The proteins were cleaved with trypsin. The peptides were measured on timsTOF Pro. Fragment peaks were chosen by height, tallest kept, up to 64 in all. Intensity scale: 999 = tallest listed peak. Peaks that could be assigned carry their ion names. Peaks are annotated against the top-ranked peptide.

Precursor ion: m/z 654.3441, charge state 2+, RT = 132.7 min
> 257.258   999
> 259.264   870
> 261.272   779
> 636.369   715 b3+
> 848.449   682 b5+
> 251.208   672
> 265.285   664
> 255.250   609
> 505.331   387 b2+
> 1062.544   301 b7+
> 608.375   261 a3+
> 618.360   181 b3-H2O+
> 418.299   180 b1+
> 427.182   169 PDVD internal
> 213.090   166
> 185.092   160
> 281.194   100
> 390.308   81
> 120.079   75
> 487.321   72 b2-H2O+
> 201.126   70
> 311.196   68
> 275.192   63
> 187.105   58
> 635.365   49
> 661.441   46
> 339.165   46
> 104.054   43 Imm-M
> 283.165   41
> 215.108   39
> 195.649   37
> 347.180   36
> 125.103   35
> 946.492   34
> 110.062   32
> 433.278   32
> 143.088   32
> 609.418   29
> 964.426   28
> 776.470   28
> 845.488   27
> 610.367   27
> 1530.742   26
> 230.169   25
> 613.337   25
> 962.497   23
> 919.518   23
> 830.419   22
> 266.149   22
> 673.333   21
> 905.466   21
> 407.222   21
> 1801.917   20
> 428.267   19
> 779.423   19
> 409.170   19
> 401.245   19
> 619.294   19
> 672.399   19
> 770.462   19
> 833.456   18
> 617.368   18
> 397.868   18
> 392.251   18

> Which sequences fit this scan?
1. (+304.21)-ISMPDVDLN, 0.95

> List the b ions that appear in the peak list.
b1, b2, b3, b5 and b7.